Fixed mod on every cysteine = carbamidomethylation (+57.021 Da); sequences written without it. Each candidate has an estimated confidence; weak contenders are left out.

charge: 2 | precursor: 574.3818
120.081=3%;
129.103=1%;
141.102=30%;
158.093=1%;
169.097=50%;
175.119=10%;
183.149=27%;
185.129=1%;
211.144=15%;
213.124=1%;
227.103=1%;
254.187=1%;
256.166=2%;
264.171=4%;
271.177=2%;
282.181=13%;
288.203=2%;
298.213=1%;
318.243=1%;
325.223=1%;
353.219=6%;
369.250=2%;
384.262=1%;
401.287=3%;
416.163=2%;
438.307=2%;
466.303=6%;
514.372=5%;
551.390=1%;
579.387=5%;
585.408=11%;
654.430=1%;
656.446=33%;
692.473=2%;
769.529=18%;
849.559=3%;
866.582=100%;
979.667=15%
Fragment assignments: y(1) at 175.12, y(2) at 288.20, y(3) at 401.29, y(4) at 514.37, y(5) at 585.41, y(6) at 656.45, y(7) at 769.53, y(8) at 866.58, y(9) at 979.67, b(2) at 169.10, b(3) at 282.18, y(1)-NH3 at 158.09, y(2)-NH3 at 271.18, y(3)-NH3 at 384.26, y(8)-NH3 at 849.56, b(3)-H2O at 264.17, a(2) at 141.10, a(3) at 254.19, int. PL-CO at 183.15, int. LA at 185.13, int. PL at 211.14, int. LAA at 256.17, int. ALL at 298.21, int. PLAA at 353.22, int. LAAL at 369.25, int. PLAAL at 466.30, int. PLAALL at 579.39
Top candidate: APLPLAALLLR (prob. 0.99)
Mods: none
Error: +0.2 ppm
Observed mass: 1146.749 Da
Order not shown by the fragments: A1-P2

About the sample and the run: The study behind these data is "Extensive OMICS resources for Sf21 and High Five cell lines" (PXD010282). Species in the dataset: Spodoptera frugiperda and Trichoplusia ni. The sample: strain: Sf21; material: cells; extract: tryptic peptides, high pH reversed-phase prefractionated; method: MaxQuant Andromeda peak list, HCD FTMS. The protease here was trypsin. Fragment peaks have been charge-reduced to 1+ wherever their charge could be determined.